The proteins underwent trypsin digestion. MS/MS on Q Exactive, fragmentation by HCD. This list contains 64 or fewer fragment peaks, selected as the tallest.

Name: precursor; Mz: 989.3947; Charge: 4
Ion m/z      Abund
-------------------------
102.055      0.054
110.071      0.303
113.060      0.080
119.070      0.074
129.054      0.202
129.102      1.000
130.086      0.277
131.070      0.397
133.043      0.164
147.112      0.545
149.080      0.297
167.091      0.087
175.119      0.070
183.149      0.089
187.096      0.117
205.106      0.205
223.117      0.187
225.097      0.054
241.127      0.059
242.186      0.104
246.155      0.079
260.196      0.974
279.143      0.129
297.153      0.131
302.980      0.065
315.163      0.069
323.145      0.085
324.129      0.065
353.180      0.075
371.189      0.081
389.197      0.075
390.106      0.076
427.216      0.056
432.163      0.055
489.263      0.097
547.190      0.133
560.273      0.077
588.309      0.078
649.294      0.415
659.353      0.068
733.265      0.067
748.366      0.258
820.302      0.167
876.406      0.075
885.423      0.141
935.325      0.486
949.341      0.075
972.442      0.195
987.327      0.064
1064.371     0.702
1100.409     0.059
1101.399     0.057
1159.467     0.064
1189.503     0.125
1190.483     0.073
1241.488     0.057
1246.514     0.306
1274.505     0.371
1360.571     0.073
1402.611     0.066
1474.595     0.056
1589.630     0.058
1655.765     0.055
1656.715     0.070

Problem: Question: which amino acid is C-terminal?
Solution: Lysine (K).

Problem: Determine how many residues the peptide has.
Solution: Peptide length = 33 residues.

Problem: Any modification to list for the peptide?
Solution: Reportable modification: yes; carbamidomethylation on C2, carbamidomethylation on C13, carbamidomethylation on C18, carbamidomethylation on C25 and carbamidomethylation on C29.

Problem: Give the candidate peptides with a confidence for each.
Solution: DC[+57.0215]RDWSDEPIKEC[+57.0215]GTNEC[+57.0215]LDNNGGC[+57.0215]SHVC[+57.0215]NDLK (90%)

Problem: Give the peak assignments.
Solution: 102.06 is immonium E; 110.07 is immonium H; 129.10 is y1-H2O+; 130.09 is y1-NH3+; 133.04 is immonium C(cam); 147.11 is y1+; 225.10 is int. SH; 242.19 is y2-H2O+; 260.20 is y2+; 390.11 is int. C[+57.0215]ND; 432.16 is b3+; 489.26 is y4+; 547.19 is b4+; 649.29 is y5+; 733.27 is b5+; 748.37 is y6+; 820.30 is b6+; 885.42 is y7+; 935.33 is b7+; 972.44 is y8+; 1064.37 is b8+; 1189.50 is y10+; 1246.51 is y11+; 1274.51 is b10+; 1360.57 is y12+; 1402.61 is b11+; 1474.60 is y13+; 1589.63 is y14+

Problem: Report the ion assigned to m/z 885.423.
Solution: For m/z 885.423, the assignment is y7+: the last 7 residues (HVCNDLK), charge 1+.